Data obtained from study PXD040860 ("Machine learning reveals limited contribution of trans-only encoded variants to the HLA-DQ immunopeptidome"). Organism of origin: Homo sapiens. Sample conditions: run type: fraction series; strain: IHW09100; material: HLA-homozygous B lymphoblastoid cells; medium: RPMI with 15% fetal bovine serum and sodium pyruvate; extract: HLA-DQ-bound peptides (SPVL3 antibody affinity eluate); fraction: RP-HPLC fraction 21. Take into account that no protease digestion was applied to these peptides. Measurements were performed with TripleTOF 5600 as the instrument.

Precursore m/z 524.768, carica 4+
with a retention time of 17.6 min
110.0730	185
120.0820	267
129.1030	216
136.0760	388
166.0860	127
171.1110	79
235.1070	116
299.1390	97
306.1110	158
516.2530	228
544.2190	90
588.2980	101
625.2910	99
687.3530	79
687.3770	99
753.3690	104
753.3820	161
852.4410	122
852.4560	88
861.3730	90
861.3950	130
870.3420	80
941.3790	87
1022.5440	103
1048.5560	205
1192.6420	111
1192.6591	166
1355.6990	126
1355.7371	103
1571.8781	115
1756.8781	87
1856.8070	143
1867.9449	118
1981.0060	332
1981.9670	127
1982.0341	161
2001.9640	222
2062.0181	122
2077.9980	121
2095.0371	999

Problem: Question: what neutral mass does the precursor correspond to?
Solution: 2095.043 Da, calculated as (m/z − 1.00728) × 4.

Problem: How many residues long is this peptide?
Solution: It contains 18 residues.

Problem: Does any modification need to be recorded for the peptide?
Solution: None to report.

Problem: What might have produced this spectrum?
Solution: {"NPQTHYYAVAVVKKDTDF": "99%"}

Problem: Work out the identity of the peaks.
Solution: y1 +F (166.0860), y5 (625.2910), y6 +K (753.3820), y7 +V (852.4410), y9 +AV (1022.5440), y11 +AV (1192.6591), y12 +Y (1355.7371), y15 +THY (1756.8781), y17 +PQ (1982.0341), y11-NH3^2+ (588.2980), y16-NH3 (1867.9449), immonium H (110.0730), immonium F (120.0820), immonium Y (136.0760)

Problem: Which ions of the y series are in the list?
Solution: y1, y5, y6, y7, y9, y11, y12, y15 and y17.